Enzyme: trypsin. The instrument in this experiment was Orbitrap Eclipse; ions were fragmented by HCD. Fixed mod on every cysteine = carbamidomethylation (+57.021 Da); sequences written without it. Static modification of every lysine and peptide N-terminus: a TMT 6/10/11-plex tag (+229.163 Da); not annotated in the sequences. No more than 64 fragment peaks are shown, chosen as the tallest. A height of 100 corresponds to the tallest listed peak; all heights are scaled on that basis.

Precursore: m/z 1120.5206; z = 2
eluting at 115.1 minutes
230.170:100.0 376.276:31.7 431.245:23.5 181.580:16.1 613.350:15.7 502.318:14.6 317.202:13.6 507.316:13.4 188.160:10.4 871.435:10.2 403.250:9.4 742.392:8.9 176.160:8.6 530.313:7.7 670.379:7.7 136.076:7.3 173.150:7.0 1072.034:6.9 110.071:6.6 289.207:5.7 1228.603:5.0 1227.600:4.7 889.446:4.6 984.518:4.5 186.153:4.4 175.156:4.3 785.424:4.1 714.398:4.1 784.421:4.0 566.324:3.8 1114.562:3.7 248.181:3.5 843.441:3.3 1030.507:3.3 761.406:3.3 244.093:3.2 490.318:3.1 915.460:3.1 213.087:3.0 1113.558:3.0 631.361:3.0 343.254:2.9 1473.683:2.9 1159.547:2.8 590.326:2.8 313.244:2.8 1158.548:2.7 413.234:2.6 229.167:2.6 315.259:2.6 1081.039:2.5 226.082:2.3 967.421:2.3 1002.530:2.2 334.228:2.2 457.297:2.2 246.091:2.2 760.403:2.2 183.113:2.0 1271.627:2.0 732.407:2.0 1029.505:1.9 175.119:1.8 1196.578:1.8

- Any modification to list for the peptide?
  Yes, phosphorylation on T4.

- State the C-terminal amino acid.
  That is lysine (K).

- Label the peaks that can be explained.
  immonium Y 136.076, internal EN-H2O 226.082, intact tag 230.170, internal EN 244.093, internal NM 246.091, a(1) 289.207, b(1) 317.202, y(1) 376.276, a(2) 403.250, b(2)-H2O 413.234, b(2) 431.245, a(3) 502.318, y(2) 507.316, b(3) 530.313, b(4)-H3PO4 613.350, y(3) 670.379, b(5)-H3PO4 742.392, y(4) 784.421, b(6)-H3PO4 871.435, y(5) 915.460, b(7)-H3PO4 984.518, y(6) 1029.505, b(8)-H3PO4 1113.558, b(8)-H3PO4 13C 1114.562, y(7) 1158.548, y(7) 13C 1159.547, b(9)-H3PO4 1227.600, b(9)-H3PO4 13C 1228.603, y(8) 1271.627

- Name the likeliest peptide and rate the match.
  SNVT(ph)EELENMNYMK
Confidence: near certain, 99%
Runners-up: none

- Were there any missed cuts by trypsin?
  None.

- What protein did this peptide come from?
  Myosin E, putative (PF3D7_0613900, C6KSY1), residues 1522 to 1535.